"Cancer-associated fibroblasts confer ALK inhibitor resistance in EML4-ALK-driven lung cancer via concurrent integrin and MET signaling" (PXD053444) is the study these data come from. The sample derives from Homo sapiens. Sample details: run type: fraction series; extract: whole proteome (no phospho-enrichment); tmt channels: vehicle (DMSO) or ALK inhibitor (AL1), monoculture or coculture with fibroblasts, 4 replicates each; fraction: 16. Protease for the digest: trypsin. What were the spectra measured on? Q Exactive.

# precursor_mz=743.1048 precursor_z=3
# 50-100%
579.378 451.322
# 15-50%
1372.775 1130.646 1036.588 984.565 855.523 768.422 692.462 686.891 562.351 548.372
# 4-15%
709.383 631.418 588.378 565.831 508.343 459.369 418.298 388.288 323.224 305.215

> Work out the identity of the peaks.
451.322	y(1)
579.378	y(2)
692.462	y(3)
855.523	y(4)
984.565	y(5)
418.298	b(1)
323.224	b(3)++
1130.646	b(7)
565.831	b(7)++
1372.775	b(9)
686.891	b(9)++
768.422	b(10)++
562.351	y(2)-NH3
305.215	whole tag

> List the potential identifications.
- [TMTpro]-IRAVEEQIEYLQK[TMTpro] (99%)

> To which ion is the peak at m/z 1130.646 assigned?
The annotation at m/z 1130.646 is b(7), which stands for the first 7 residues (IRAVEEQ), charge 1+.

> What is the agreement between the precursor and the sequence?
The mass error is +2.5 ppm, as the calculated m/z is 743.1029.